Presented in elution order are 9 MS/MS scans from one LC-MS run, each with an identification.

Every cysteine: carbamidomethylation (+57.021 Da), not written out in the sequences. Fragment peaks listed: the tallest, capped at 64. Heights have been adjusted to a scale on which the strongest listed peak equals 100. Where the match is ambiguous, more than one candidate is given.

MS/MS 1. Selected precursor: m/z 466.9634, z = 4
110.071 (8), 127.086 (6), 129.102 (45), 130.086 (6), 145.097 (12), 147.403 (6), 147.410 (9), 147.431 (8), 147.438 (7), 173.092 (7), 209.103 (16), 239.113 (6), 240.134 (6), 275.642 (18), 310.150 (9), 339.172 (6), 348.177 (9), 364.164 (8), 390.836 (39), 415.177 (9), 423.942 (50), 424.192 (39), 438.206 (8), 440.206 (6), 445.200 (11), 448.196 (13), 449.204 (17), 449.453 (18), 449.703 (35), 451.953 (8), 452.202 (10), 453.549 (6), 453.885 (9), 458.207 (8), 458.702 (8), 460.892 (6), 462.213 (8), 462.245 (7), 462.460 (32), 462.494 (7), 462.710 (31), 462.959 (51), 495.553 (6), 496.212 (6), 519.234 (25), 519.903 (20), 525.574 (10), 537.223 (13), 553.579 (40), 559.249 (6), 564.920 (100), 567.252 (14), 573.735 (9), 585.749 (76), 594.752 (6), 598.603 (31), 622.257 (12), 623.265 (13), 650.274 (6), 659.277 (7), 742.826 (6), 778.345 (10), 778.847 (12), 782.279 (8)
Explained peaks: 364.164 (y3), 782.279 (y6), 537.223 (y8 2+), 585.749 (y9 2+), 390.836 (y9 3+), 742.826 (y12 2+), 495.553 (y12 3+), 778.345 (y13 2+), 519.234 (y13 3+), 564.920 (y14 3+), 423.942 (y14 4+), 598.603 (y15 3+), 449.204 (y15 4+), 173.092 (b2), 310.150 (b3), 438.206 (b5), 567.252 (b6), 348.177 (b7 2+), 129.102 (y1-H2O), 130.086 (y1-NH3), 339.172 (b7-H2O 2+), 145.097 (a2), 462.460 (precursor-H2O 4+), 462.710 (precursor-NH3 4+), 209.103 (int HA), 239.113 (int TH), 110.071 (Imm-H), 424.192 (y14 4+ M+1), 449.453 (y15 4+ M+1), 449.703 (y15 4+ M+2), 462.959 (precursor-NH3 4+ M+1), 778.847 (y13 2+ M+1)
ID: ATHAGEKPYKCEECGK
Confidence: near certain, 99%
Intensity explained: 71%; Bond coverage: 10 of 15; Measured neutral mass: 1863.824 Da; Order not shown by the fragments: Y9-K10, C11-E13, C14-K16

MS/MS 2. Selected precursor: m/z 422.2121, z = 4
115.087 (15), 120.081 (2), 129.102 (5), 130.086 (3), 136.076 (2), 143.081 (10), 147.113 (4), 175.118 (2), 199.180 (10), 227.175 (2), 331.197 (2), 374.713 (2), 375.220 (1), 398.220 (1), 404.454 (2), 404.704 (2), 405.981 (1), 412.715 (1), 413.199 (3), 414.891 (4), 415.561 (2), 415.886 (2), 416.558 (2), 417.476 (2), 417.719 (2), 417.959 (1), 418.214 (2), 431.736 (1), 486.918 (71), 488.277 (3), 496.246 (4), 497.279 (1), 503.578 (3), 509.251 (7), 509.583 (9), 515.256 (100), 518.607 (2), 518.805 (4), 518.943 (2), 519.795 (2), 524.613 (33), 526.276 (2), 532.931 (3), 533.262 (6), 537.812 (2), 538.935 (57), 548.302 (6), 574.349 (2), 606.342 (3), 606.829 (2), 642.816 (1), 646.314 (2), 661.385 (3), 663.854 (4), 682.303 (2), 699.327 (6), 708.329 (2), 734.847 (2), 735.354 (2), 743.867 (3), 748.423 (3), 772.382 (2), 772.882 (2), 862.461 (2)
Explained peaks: 147.113 (y1), 375.220 (y3), 574.349 (y5), 661.385 (y6), 331.197 (y6 2+), 748.423 (y7), 374.713 (y7 2+), 862.461 (y8), 431.736 (y8 2+), 488.277 (y9 2+), 537.812 (y10 2+), 606.342 (y11 2+), 663.854 (y12 2+), 743.867 (y13 2+), 496.246 (y13 3+), 772.382 (y14 2+), 515.256 (y14 3+), 538.935 (y15 3+), 404.454 (y15 4+), 143.081 (b2), 129.102 (y1-H2O), 130.086 (y1-NH3), 735.354 (y13-NH3 2+), 115.087 (a2), 417.959 (precursor-NH3 4+), 404.704 (y15 4+ M+1), 772.882 (y14 2+ M+1)
ID: AAGCDHVLNSSAKIDK
Confidence: near certain, 99%
Intensity explained: 54%; Bond coverage: 13 of 15; Measured neutral mass: 1684.819 Da; Order not shown by the fragments: A12-K13, I14-D15

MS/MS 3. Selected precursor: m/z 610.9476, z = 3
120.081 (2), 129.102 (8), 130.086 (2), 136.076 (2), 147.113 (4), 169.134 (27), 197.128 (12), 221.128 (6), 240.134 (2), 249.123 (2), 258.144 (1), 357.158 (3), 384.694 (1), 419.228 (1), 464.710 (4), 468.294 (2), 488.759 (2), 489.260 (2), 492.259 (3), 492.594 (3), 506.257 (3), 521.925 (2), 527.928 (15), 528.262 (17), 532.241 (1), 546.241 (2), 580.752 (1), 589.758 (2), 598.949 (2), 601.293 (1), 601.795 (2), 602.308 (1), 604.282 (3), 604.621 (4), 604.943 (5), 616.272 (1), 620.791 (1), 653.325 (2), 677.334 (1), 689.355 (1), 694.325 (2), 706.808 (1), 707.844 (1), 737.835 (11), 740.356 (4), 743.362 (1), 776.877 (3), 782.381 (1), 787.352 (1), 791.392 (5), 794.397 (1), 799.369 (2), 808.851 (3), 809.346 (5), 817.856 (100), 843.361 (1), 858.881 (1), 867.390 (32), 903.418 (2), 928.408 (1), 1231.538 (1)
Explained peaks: 147.113 (y1), 419.228 (y4), 506.257 (y5), 653.325 (y6), 740.356 (y7), 903.418 (y8), 1231.538 (y11), 616.272 (y11 2+), 694.325 (y12 2+), 737.835 (y13 2+), 817.856 (y14 2+), 867.390 (y15 2+), 197.128 (b2), 357.158 (b3), 384.694 (b7 2+), 928.408 (b8), 464.710 (b8 2+), 546.241 (b9 2+), 589.758 (b10 2+), 706.808 (b12 2+), 129.102 (y1-H2O), 130.086 (y1-NH3), 258.144 (y2-NH3), 808.851 (y14-H2O 2+), 809.346 (y14-NH3 2+), 858.881 (y15-NH3 2+), 580.752 (b10-H2O 2+), 169.134 (a2), 604.943 (precursor-H2O 3+), 120.081 (Imm-F), 136.076 (Imm-Y)
ID: PVCSRPACYSFSSGQK
Confidence: near certain, 99%
Intensity explained: 74%; Bond coverage: 12 of 15; Measured neutral mass: 1829.821 Da; Order not shown by the fragments: P6-A7, S13-Q15

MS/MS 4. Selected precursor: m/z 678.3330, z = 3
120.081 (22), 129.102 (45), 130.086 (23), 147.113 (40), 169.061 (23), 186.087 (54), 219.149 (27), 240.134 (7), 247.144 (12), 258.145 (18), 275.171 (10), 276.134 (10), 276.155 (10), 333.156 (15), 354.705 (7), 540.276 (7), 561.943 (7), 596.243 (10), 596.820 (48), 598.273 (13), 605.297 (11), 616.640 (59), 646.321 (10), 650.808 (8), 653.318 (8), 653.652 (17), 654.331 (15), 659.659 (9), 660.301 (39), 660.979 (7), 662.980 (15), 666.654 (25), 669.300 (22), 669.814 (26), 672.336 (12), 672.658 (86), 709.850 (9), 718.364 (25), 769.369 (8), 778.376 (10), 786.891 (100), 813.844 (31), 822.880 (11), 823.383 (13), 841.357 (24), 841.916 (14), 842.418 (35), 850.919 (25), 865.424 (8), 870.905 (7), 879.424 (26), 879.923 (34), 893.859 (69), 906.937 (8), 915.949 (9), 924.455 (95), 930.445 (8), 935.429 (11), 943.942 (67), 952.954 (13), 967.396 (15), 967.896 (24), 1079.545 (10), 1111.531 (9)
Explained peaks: 147.113 (y1), 276.155 (y2), 354.705 (y5 2+), 1079.545 (y8), 540.276 (y8 2+), 596.820 (y9 2+), 654.331 (y10 2+), 718.364 (y11 2+), 786.891 (y12 2+), 850.919 (y13 2+), 924.455 (y14 2+), 616.640 (y14 3+), 186.087 (b2), 333.156 (b3), 598.273 (b5), 841.357 (b7), 822.880 (b13 2+), 879.424 (b14 2+), 943.942 (b15 2+), 129.102 (y1-H2O), 130.086 (y1-NH3), 258.145 (y2-H2O), 709.850 (y11-NH3 2+), 778.376 (y12-NH3 2+), 841.916 (y13-H2O 2+), 915.949 (y14-NH3 2+), 169.061 (b2-NH3), 870.905 (b14-NH3 2+), 935.429 (b15-NH3 2+), 672.336 (precursor-H2O 3+), 672.658 (precursor-NH3 3+), 276.134 (int QF), 120.081 (Imm-F), 823.383 (b13 2+ M+1), 879.923 (b14 2+ M+1)
ID: GQFQHQDINQERYLEK
Confidence: near certain, 99%
Intensity explained: 67%; Bond coverage: 11 of 15; Measured neutral mass: 2031.977 Da; Order not shown by the fragments: G1-Q2, N9-E11, R12-Y13

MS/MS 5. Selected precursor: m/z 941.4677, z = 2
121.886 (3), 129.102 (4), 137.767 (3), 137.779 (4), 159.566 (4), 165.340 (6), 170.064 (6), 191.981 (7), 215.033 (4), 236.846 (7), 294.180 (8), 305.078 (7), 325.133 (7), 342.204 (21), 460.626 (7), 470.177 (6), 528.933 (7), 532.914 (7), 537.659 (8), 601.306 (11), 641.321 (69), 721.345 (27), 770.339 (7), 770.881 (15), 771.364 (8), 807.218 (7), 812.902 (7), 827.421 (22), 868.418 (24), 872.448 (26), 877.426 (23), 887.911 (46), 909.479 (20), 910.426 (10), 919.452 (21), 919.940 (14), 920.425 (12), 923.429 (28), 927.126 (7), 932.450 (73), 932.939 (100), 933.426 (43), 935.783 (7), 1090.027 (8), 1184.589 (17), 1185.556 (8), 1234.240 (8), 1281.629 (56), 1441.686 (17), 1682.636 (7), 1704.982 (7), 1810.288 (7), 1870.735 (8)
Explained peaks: 872.448 (y7), 1184.589 (y10), 1281.629 (y11), 641.321 (y11 2+), 1441.686 (y12), 721.345 (y12 2+), 770.881 (y13 2+), 827.421 (y14 2+), 342.204 (b3), 601.306 (b5)
ID: VEIVCPPQSPPKNCTR
Confidence: very likely, 90%
Intensity explained: 31%; Bond coverage: 6 of 15; Measured neutral mass: 1880.921 Da; Order not shown by the fragments: V1-E2, P7-S9, P10-R16

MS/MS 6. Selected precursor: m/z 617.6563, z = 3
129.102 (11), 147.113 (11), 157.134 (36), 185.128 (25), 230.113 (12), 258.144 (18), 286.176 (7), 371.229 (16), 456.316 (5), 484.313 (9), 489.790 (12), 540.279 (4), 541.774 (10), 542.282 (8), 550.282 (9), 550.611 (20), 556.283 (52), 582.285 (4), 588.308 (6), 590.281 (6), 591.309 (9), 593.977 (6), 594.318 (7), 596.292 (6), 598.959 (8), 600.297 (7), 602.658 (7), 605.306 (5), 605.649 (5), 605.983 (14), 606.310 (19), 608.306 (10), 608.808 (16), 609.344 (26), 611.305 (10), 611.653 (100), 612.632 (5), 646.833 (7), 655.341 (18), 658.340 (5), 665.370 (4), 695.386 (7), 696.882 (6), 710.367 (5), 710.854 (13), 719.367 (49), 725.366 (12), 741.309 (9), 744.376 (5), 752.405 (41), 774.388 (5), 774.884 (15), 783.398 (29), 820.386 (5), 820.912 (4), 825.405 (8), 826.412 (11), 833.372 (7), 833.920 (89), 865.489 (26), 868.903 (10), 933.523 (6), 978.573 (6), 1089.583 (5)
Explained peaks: 147.113 (y1), 665.370 (y5), 541.774 (y9 2+), 591.309 (y10 2+), 655.341 (y11 2+), 719.367 (y12 2+), 783.398 (y13 2+), 833.920 (y14 2+), 556.283 (y14 3+), 593.977 (y15 3+), 185.128 (b2), 286.176 (b3), 129.102 (y1-H2O), 710.367 (y12-H2O 2+), 710.854 (y12-NH3 2+), 774.388 (y13-H2O 2+), 774.884 (y13-NH3 2+), 825.405 (y14-NH3 2+), 157.134 (a2), 611.653 (precursor-H2O 3+), 230.113 (int TQ), 258.144 (int VAS)
ID: ALTQQQVASMQSQFRK
Confidence: near certain, 99%
Intensity explained: 56%; Bond coverage: 9 of 15; Measured neutral mass: 1849.947 Da; Order not shown by the fragments: A8-Q11, S12-R15

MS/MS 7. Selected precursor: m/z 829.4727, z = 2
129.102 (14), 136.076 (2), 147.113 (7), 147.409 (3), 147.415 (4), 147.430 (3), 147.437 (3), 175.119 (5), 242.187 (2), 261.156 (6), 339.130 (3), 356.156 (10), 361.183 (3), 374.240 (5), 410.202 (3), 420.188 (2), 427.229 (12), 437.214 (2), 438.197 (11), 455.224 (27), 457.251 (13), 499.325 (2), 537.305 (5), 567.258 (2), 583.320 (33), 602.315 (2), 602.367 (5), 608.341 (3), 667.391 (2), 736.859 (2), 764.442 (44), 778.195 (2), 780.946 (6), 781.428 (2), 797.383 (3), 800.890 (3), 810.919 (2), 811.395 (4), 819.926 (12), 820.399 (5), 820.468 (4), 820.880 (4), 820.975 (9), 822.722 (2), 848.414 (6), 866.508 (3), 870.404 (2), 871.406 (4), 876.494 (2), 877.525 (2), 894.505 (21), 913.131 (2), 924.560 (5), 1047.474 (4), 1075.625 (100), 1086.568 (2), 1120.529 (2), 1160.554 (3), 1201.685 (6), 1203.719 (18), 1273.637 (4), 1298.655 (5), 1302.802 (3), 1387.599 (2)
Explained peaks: 175.119 (y1), 457.251 (y4), 667.391 (y6), 764.442 (y7), 877.525 (y8), 1075.625 (y10), 1203.719 (y11), 602.367 (y11 2+), 780.946 (y15 2+), 356.156 (b4), 455.224 (b5), 583.320 (b6), 894.505 (b9), 1201.685 (b12), 339.130 (b4-NH3), 437.214 (b5-H2O), 438.197 (b5-NH3), 876.494 (b9-H2O), 427.229 (a5), 866.508 (a9), 820.468 (precursor-H2O 2+)
ID: PGSNVKPTLPPIPQGR
Confidence: near certain, 99%
Intensity explained: 67%; Bond coverage: 9 of 15; Measured neutral mass: 1656.931 Da; Order not shown by the fragments: G2-N4, P7-T8, P11-I12, P13-G15

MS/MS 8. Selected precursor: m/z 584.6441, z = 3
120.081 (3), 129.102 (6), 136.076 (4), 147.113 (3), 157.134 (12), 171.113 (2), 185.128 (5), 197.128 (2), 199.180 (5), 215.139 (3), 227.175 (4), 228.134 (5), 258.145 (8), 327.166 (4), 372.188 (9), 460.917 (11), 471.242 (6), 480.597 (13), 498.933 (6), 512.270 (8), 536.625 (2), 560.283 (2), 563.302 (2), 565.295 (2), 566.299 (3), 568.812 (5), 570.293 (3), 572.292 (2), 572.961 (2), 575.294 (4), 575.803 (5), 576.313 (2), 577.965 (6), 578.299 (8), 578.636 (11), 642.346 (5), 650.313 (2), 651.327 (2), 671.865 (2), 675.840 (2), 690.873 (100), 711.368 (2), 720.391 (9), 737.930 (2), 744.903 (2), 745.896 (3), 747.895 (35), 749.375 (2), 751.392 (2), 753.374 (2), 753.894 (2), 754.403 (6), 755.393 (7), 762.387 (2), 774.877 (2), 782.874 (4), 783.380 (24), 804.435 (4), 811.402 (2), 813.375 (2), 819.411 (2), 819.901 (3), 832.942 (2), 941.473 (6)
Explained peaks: 512.270 (y9 2+), 568.812 (y10 2+), 642.346 (y11 2+), 690.873 (y12 2+), 747.895 (y13 2+), 498.933 (y13 3+), 804.435 (y14 2+), 536.625 (y14 3+), 832.942 (y15 2+), 258.145 (b3), 372.188 (b4), 578.636 (precursor-H2O 3+), 171.113 (int GL), 228.134 (int LN), 120.081 (Imm-F), 136.076 (Imm-Y)
ID: SGLNPFIYSRNSAGLR
Confidence: very likely, 90%
Intensity explained: 50%; Bond coverage: 7 of 15; Measured neutral mass: 1750.910 Da; Order not shown by the fragments: Y8-R16

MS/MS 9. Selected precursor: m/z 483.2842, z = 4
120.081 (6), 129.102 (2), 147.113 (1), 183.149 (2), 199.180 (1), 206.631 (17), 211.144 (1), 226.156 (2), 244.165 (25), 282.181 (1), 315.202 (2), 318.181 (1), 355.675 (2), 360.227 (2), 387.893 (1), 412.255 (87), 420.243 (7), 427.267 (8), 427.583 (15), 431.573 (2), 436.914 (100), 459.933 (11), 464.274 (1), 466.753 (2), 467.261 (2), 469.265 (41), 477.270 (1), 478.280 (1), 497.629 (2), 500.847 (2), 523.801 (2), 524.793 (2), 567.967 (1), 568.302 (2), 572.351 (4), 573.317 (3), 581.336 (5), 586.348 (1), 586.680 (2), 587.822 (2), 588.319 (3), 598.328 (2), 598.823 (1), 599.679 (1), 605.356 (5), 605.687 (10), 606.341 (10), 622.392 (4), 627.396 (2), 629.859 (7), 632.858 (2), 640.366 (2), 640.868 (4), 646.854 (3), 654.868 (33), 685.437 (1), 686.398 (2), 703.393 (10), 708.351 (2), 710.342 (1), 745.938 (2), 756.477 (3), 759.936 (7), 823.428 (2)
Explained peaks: 147.113 (y1), 244.165 (y2), 315.202 (y3), 412.255 (y4), 206.631 (y4 2+), 622.392 (y6), 360.227 (y7 2+), 710.342 (b5), 355.675 (b5 2+), 823.428 (b6), 606.341 (b9 2+), 654.868 (b10 2+), 436.914 (b10 3+), 703.393 (b11 2+), 469.265 (b11 3+), 759.936 (b12 2+), 129.102 (y1-H2O), 226.156 (y2-H2O), 467.261 (b7-H2O 2+), 523.801 (b8-H2O 2+), 183.149 (int PI-CO), 211.144 (int PI), 282.181 (int IPA), 120.081 (Imm-F)
ID: ICHLWIKLFPPIPAPK
Confidence: near certain, 99%
Intensity explained: 73%; Bond coverage: 9 of 15; Measured neutral mass: 1929.108 Da; Order not shown by the fragments: I1-W5, K7-F9

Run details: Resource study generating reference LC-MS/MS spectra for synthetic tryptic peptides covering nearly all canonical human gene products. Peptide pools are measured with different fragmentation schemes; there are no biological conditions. Precursors were fragmented using HCD. No biological sample was used; the peptides were synthesised.